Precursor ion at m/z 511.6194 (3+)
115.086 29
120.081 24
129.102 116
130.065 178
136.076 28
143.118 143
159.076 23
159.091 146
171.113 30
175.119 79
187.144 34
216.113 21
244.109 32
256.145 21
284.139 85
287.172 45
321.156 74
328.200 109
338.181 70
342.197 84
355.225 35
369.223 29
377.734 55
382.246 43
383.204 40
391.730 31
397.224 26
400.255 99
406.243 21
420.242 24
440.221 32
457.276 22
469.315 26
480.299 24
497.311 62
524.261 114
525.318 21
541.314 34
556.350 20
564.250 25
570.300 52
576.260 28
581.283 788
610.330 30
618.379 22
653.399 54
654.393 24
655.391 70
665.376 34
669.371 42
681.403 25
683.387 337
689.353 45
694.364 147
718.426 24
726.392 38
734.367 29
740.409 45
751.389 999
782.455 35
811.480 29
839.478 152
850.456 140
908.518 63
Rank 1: TGKLPWVGIGWYR, very strong
Mods: none
Mass error: +4.2 ppm
Intensity explained: 77%
Bonds covered: 11 of 12
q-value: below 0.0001
Species: Akkermansia muciniphila
Precursor neutral mass: 1531.836 Da
Assignments: immonium Y (136.076); GI-CO internal (143.118); b2 (159.076); immonium W (159.091); GI internal (171.113); y1 (175.119); GW-CO internal (216.113); GW internal (244.109); PW-CO internal (256.145); PW internal (284.139); b3 (287.172); y2-NH3 (321.156); y2 (338.181); b6 2+ (342.197); b4-H2O (382.246); b7 2+ (391.730); LPW internal (397.224); b4 (400.255); b8 2+ (420.242); a5 (469.315); b5 (497.311); y3 (524.261); KLPW internal (525.318); y4-NH3 (564.250); y4 (581.283); PWVGIG internal (610.330); a6 (655.391); b6-H2O (665.376); b6 (683.387); y5 (694.364); y6-NH3 (734.367); y6 (751.389); b7 (782.455); a8 (811.480); b8 (839.478); y7 (850.456)

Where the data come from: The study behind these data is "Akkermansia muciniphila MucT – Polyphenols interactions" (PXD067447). Sampled organism(s): Akkermansia muciniphila ATCC BAA-835. Sample details: strain: MucT (ATCC BAA-835); material: cells; medium: basal medium; treatment: vehicle control; time: 12 h. enzyme=trypsin. Fragmentation by HCD; spectra measured on Orbitrap Exploris 480.